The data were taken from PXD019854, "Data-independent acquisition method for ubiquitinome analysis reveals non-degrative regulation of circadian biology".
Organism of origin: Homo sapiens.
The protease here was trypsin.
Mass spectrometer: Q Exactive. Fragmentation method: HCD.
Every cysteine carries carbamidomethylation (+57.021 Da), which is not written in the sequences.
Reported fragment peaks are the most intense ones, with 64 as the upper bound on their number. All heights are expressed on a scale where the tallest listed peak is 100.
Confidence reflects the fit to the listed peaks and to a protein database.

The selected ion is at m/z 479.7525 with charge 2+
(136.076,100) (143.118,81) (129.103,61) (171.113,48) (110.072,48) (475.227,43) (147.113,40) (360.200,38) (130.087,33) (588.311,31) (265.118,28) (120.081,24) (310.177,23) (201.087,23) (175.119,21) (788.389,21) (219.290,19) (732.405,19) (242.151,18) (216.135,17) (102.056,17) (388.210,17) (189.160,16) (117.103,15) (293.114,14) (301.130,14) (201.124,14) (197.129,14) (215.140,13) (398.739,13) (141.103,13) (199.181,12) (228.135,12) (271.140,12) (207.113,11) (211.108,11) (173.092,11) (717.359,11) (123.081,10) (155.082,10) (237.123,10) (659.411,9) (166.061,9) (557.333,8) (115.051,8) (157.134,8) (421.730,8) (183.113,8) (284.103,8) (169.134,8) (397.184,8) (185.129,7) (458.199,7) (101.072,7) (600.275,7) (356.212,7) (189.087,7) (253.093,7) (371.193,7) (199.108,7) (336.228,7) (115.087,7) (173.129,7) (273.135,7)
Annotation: 175.12 -> y1+ +R | 360.20 -> y3+ +QG | 588.31 -> y5+ +DL | 717.36 -> y6+ +E | 242.15 -> b2+ +QI | 371.19 -> b3+ +E | 101.07 -> a1+ | 102.06 -> Imm-E
Candidates:
- QIEDLQGR, probability 0.45
- QIELDQGR, probability 0.45
Two adjacent residues could be the other way round.
Neutral mass: 957.490 Da